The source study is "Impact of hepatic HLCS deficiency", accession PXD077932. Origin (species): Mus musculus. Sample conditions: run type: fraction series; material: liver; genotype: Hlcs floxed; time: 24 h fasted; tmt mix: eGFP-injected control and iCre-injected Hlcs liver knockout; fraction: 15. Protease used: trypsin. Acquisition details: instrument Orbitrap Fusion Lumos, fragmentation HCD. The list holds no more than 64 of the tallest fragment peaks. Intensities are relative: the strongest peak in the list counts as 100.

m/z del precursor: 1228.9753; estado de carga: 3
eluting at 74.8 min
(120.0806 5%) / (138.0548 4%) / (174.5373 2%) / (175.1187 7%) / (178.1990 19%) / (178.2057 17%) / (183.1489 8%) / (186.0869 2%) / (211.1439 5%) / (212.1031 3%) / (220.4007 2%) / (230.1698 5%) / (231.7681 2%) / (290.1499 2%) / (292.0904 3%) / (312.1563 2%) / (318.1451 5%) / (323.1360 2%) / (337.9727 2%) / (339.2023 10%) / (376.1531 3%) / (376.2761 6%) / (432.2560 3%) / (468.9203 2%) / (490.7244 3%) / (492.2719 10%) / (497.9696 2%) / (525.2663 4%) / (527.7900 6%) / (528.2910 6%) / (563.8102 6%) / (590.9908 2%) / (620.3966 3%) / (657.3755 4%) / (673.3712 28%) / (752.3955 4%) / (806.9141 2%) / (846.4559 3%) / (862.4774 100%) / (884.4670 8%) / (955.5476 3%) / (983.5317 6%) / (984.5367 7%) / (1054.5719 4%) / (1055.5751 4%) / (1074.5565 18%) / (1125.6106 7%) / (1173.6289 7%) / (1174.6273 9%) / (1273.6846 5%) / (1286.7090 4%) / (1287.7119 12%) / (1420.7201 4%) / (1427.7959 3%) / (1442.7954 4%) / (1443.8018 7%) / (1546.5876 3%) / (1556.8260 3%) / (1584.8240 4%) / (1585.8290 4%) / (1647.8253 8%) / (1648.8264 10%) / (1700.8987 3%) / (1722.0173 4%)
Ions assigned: no assignments
Leading candidate: not identified
Observed mass: 3683.904 Da